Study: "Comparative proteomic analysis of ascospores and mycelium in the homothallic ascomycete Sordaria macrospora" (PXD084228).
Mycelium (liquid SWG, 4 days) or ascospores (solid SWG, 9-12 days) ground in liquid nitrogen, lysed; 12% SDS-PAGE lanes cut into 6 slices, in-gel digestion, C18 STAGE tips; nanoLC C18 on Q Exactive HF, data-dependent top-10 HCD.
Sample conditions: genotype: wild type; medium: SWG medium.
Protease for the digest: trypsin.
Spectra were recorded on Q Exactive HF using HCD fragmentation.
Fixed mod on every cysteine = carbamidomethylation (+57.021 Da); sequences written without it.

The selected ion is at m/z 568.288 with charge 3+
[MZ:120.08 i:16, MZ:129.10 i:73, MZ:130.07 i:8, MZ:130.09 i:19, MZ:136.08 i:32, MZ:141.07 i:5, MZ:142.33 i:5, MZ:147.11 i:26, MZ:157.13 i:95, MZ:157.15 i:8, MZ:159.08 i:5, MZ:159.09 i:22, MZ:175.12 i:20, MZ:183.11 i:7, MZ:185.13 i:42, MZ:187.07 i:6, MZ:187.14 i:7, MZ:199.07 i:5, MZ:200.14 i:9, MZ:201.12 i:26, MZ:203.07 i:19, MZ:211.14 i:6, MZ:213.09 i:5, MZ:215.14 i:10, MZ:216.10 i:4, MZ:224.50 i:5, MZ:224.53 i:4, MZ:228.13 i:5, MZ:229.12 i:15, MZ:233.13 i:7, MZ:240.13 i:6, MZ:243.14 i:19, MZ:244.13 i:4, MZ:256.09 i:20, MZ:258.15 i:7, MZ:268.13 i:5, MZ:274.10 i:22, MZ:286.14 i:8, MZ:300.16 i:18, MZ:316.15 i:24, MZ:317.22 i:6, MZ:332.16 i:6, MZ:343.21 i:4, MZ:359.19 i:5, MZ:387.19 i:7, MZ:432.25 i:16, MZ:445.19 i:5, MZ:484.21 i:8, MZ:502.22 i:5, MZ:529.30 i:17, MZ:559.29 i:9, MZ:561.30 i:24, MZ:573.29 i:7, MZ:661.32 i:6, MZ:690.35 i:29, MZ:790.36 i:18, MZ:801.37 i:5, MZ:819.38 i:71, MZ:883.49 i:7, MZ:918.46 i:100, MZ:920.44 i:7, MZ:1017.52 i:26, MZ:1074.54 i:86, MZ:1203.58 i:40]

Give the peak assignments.
129.10 (y1-H2O) | 130.07 (y2-NH3(2+)) | 130.09 (y1-NH3) | 141.07 (internal AS-H2O) | 147.11 (y1) | 157.13 (a2) | 159.08 (internal AS) | 185.13 (b2) | 187.07 (internal EG) | 201.12 (internal DL-CO) | 203.07 (internal SD) | 215.14 (internal LE-CO) | 229.12 (internal DL) | 243.14 (internal LE) | 256.09 (internal ASD-H2O) | 258.15 (y2-H2O) | 268.13 (internal EGV-H2O) | 274.10 (internal ASD) | 286.14 (internal EGV) | 300.16 (internal LEG) | 316.15 (internal SDL) | 359.19 (a4) | 387.19 (b4) | 432.25 (y3) | 445.19 (internal SDLE) | 561.30 (y4) | 690.35 (y5) | 801.37 (y6-H2O) | 819.38 (y6) | 918.46 (y7) | 1017.52 (y8) | 1074.54 (y9) | 1203.58 (y10)

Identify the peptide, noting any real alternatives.
LASDLEGVVEEEREK (almost certain, 99%)

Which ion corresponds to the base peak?
The ion y7 accounts for m/z 918.46: the last 7 residues (VEEEREK), charge 1+.